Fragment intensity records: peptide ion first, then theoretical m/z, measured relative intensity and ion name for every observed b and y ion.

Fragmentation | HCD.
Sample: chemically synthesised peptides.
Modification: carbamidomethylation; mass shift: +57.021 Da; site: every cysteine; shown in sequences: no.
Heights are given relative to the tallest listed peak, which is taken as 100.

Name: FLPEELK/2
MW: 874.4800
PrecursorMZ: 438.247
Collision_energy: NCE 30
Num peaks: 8
147.113 4 y1
260.197 9 y2
261.160 10 b2
308.171 34 y5 2+
389.239 9 y3
518.282 9 y4
615.335 100 y5
728.419 2 y6

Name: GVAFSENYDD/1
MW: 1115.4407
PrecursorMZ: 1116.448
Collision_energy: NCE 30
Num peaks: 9
157.097 20 b2
228.134 100 b3
375.203 11 b4
412.135 16 y3
462.235 11 b5
526.178 13 y4
591.277 14 b6
705.320 12 b7
868.384 16 b8

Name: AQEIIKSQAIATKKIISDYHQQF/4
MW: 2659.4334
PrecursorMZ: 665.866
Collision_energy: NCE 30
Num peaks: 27
166.086 57 y1
200.103 100 b2
294.145 12 y2
329.146 35 b3
422.203 8 y3
442.230 6 b4
559.262 6 y4
588.321 8 y15 3+
639.828 8 y10 2+
660.018 4 y17 3+
702.716 16 y18 3+
722.326 20 y5
740.411 27 y19 3+
754.399 10 y12 2+
770.441 6 b7
778.106 25 y20 3+
789.773 6 b21 3+
789.917 35 y13 2+
821.120 92 y21 3+
846.459 12 y14 2+
881.978 31 y15 2+
924.385 18 y7
969.536 6 b9
989.523 14 y17 2+
1037.469 18 y8
1053.571 6 y18 2+
1150.553 12 y9

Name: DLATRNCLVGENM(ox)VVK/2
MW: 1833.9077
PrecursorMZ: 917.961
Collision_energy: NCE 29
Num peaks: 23
147.113 39 y1
229.118 9 b2
246.181 57 y2
345.250 15 y3
492.285 11 y4
557.304 9 b5
606.328 13 y5
671.347 8 b6
672.322 21 b12 2+
717.863 9 y12 2+
745.840 79 b13 2+
792.392 29 y7
795.374 9 b14 2+
803.906 13 y14 2+
831.378 11 b7
860.448 34 y15 2+
944.462 34 b8
1043.530 100 b9
1100.552 19 b10
1229.594 41 b11
1343.637 20 b12
1490.673 10 b13
1589.741 10 b14

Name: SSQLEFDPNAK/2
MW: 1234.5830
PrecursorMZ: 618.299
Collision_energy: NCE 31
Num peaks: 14
147.113 5 y1
175.071 10 b2
218.150 5 y2
303.130 22 b3
332.193 3 y3
416.214 14 b4
429.246 100 y4
531.267 3 y9 2+
544.273 18 y5
545.257 8 b5
691.341 43 y6
820.384 64 y7
933.468 47 y8
1061.526 4 y9

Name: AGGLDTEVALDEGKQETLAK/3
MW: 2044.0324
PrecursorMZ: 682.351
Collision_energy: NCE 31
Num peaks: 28
129.066 18 b2
147.113 25 y1
186.087 35 b3
218.150 18 y2
281.166 3 y5 2+
299.171 12 b4
331.234 6 y3
414.198 10 b5
432.282 9 y4
437.753 3 y8 2+
502.275 9 y9 2+
559.788 6 y10 2+
561.324 6 y5
616.330 21 y11 2+
651.849 43 y12 2+
689.383 9 y6
701.383 39 y13 2+
765.904 23 y14 2+
816.428 46 y15 2+
873.941 100 y16 2+
930.483 12 y17 2+
958.994 12 y18 2+
987.505 22 y19 2+
1003.542 16 y9
1118.569 26 y10
1231.653 17 y11
1302.690 27 y12
1401.758 6 y13

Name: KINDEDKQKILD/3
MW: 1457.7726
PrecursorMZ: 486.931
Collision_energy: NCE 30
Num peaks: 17
134.045 61 y1
242.186 27 b2
247.129 85 y2
372.734 27 y6 2+
430.248 64 y7 2+
471.256 52 b4
486.243 52 b8 2+
488.308 18 y4
494.769 21 y8 2+
550.291 67 b9 2+
600.299 48 b5
606.833 91 b10 2+
609.304 100 y10 2+
616.366 42 y5
665.846 100 y11 2+
715.326 39 b6
971.479 30 b8

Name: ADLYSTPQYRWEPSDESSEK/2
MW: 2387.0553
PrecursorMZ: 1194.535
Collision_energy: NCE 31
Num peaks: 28
147.113 26 y1
187.071 6 b2
276.155 20 y2
300.155 74 b3
363.187 39 y3
450.219 54 y4
463.219 12 b4
550.251 7 b5
579.262 58 y5
651.298 5 b6
694.289 15 y6
781.321 8 y7
869.389 24 y14 2+
878.374 100 y8
919.913 7 y15 2+
963.429 8 y16 2+
1007.416 8 y9
1101.503 9 y18 2+
1159.016 2 y19 2+
1193.496 9 y10
1349.597 8 y11
1381.654 4 b11
1510.696 31 b12
1607.749 3 b13
1640.719 2 y13
1737.771 23 y14
1809.808 6 b15
1925.851 4 y16

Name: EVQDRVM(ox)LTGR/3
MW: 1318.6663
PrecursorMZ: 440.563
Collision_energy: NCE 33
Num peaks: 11
175.119 18 y1
229.118 5 b2
232.140 13 y2
333.188 33 y3
424.742 31 y7 2+
446.272 31 y4
482.256 82 y8 2+
546.285 100 y9 2+
593.308 7 y5
595.819 4 y10 2+
692.376 4 y6

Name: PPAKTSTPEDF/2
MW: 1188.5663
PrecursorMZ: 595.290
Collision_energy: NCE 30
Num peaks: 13
166.086 31 y1
281.113 34 y2
390.716 5 b8 2+
394.245 10 b4
455.237 28 b9 2+
507.209 50 y4
512.751 100 b10 2+
546.764 30 y10 2+
683.372 39 b7
909.468 28 b9
995.468 6 y9
1024.495 17 b10
1092.521 31 y10

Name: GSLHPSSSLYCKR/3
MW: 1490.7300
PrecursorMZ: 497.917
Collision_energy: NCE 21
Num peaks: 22
145.061 1 b2
175.119 3 y1
303.214 2 y2
313.658 7 y4 2+
370.200 4 y5 2+
395.204 22 b4
413.716 2 y6 2+
433.722 1 b9 2+
457.232 1 y7 2+
463.245 8 y3
492.257 71 b5
500.748 3 y8 2+
549.274 100 y9 2+
617.803 27 y10 2+
626.308 17 y4
674.346 6 y11 2+
739.392 2 y5
753.353 8 b8
866.437 6 b9
1000.488 1 y8
1029.500 1 b10
1097.541 1 y9

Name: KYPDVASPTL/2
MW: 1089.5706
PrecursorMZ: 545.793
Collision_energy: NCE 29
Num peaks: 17
132.102 38 y1
233.150 25 y2
292.166 24 b2
330.202 100 y3
337.679 2 b6 2+
381.195 4 b7 2+
417.234 28 y4
429.721 3 b8 2+
480.245 11 b9 2+
488.271 3 y5
504.245 7 b4
603.314 14 b5
674.351 30 b6
761.383 100 b7
799.420 17 y8
858.436 6 b8
959.483 44 b9